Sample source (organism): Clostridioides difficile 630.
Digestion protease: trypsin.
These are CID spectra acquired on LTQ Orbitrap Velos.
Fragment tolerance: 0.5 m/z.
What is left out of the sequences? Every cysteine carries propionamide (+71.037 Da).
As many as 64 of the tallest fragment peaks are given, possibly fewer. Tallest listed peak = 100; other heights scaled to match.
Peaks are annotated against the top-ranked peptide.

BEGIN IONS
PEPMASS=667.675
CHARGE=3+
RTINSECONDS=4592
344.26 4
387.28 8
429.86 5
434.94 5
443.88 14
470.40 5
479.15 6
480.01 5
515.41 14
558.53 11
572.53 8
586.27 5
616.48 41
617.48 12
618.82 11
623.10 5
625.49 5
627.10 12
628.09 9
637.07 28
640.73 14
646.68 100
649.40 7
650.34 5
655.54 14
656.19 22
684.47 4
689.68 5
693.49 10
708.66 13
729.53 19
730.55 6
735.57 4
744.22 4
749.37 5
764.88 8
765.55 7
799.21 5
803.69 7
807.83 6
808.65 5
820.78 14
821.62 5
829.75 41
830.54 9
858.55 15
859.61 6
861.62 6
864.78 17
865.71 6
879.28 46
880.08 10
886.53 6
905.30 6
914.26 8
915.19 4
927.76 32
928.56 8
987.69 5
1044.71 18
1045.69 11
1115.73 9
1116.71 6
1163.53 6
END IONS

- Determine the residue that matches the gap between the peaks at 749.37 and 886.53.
  The residue matching the gap of 137.16 is histidine (H), residue mass 137.06.

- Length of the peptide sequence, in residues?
  The peptide is 17 residues long.

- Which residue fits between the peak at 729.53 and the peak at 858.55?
  The separation is 129.02, consistent with glutamate (E) at residue mass 129.04.

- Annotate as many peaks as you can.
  {"387.28": "y3 +LVR", "515.41": "y4 +Q", "616.48": "y5 +T", "729.53": "y6 +I", "858.55": "y7 +E", "429.86": "y7^2", "987.69": "y8 +E", "1044.71": "y9 +G", "1115.73": "y10 +A", "558.53": "y10^2", "627.10": "y11^2 +H", "708.66": "y12^2 +Y", "764.88": "y13^2 +L", "829.75": "y14^2 +E", "879.28": "y15^2 +V", "927.76": "y16^2 +P", "344.26": "b3 +M(ox)PV", "749.37": "b6 +ELY", "886.53": "b7 +H", "443.88": "b7^2", "572.53": "b10^2 +AGE", "637.07": "b11^2 +E", "693.49": "b12^2 +I", "864.78": "b15^2 +TQL", "914.26": "b16^2 +V", "617.48": "y5 M+1", "730.55": "y6 M+1", "859.61": "y7 M+1", "1045.69": "y9 M+1", "1116.71": "y10 M+1"}

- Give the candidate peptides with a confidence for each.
  M(ox)PVELYHAGEEITQLVR [99%]

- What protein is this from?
  Polyribonucleotide nucleotidyltransferase (pnp, Q18BI4), residues 231 to 247.

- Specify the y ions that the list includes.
  y3, y4, y5, y6, y7, y8, y9, y10, y11, y12, y13, y14, y15 and y16.

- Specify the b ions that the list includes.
  b3, b6, b7, b10, b11, b12, b15 and b16.